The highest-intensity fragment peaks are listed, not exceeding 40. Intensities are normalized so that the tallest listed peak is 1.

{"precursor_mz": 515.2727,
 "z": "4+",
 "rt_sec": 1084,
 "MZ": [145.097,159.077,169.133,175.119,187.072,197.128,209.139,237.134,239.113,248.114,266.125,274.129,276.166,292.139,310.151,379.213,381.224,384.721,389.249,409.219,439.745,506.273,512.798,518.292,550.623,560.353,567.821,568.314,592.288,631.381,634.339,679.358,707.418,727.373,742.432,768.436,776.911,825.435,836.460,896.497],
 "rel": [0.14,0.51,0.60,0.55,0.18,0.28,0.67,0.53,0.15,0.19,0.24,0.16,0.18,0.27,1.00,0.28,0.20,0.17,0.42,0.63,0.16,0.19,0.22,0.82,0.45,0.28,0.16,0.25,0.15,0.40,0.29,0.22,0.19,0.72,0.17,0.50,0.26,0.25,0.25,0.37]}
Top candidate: ATHVPVGEDQKQHLELTR
Match confidence: 99%
Alternatives: none in contention
Elemental formula: C88H144N28O29
Theoretical neutral mass: 2057.0654 Da
Error: -1.8 ppm
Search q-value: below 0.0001
Protein match: Tryptophan--tRNA ligase (trpS, Q9AC05)
Position in protein: 150-167
Peaks accounted for:
mz,ion
145.10,a2
159.08,internal GE-CO
169.13,internal VP-CO
175.12,y1
187.07,internal GE
197.13,internal VP
209.14,internal HV-CO
237.13,internal HV
239.11,internal TH
266.13,internal QH
276.17,y2
292.14,b3-H2O
310.15,b3
381.22,a4
384.72,y6++
389.25,y3
409.22,b4
439.75,y7-H2O++
506.27,b5
512.80,y8++
518.29,y4
550.62,y14+++
567.82,y9-H2O++
568.31,y9-NH3++
631.38,y5
634.34,y10++
727.37,y12++
768.44,y6
776.91,y13++
825.44,y14++
896.50,y7

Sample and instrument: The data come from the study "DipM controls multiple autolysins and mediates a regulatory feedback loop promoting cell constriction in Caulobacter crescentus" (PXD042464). The biological material was derived from Caulobacter vibrioides. Sample details: strain: NA1000 derivative; material: cells; extract: anti-FLAG co-immunoprecipitation after formaldehyde crosslinking. For digestion, trypsin was used. MS instrument: Q Exactive Plus | fragmentation: HCD.